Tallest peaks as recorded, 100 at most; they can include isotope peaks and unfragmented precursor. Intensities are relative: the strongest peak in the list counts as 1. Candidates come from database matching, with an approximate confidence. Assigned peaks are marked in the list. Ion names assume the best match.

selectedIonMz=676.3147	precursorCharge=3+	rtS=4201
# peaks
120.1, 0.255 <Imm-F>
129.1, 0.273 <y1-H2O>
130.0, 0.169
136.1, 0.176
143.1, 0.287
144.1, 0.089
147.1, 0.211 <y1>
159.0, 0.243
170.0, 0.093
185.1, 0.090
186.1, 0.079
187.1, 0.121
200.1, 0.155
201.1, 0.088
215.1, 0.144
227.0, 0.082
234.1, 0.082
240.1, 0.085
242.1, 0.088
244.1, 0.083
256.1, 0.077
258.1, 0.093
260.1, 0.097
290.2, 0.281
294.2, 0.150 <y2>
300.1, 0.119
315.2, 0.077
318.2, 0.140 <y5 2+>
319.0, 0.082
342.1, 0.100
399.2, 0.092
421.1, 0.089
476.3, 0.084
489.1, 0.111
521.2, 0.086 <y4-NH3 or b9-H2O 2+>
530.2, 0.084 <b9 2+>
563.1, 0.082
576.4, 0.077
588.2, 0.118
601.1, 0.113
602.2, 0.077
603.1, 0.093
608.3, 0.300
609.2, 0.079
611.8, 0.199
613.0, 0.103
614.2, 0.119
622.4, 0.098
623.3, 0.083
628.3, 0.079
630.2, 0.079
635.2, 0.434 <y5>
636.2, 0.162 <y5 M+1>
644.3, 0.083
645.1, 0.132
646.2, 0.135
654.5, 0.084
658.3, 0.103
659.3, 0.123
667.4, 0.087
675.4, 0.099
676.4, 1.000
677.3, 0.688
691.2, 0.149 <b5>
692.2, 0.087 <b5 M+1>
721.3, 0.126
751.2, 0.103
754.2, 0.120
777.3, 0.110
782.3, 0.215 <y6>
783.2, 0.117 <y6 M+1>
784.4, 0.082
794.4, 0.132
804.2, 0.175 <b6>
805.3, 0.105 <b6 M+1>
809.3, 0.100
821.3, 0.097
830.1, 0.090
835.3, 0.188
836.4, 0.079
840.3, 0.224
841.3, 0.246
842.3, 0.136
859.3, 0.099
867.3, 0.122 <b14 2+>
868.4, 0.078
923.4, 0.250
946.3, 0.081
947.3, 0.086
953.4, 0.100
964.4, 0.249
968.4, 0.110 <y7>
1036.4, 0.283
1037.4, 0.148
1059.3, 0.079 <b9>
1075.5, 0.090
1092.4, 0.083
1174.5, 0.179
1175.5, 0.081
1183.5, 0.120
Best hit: [Carbamidomethyl]-TC[Carbamidomethyl]DKEIPGTWFPEDFK [85%]; or other [15%]
Formula: C92H131N21O29S | Calculated monoisotopic mass: 2025.9142 Da | Error: +4.0 ppm | Intensity explained: 21% | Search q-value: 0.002 | Protein: Calponin-homology (CH) domain-containing protein (A0A913WYH0) | Taxon: Exaiptasia diaphana | Observed mass: 2025.922 Da

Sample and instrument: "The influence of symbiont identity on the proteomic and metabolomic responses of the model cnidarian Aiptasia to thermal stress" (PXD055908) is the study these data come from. The biological source of the sample is Exaiptasia diaphana. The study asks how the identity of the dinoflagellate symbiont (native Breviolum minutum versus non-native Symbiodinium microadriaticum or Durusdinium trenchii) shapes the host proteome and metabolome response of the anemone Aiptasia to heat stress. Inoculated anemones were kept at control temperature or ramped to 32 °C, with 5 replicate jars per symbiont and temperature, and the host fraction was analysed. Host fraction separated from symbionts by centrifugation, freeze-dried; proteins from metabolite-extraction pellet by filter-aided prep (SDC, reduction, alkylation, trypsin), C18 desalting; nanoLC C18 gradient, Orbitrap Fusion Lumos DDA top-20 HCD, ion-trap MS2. Sample conditions: material: host tissue fraction (symbionts removed). enzyme=trypsin. The measurements used Orbitrap Fusion Lumos as the mass spectrometer and HCD for fragmentation. Fragments were measured at unit resolution, so match them within 0.5 m/z.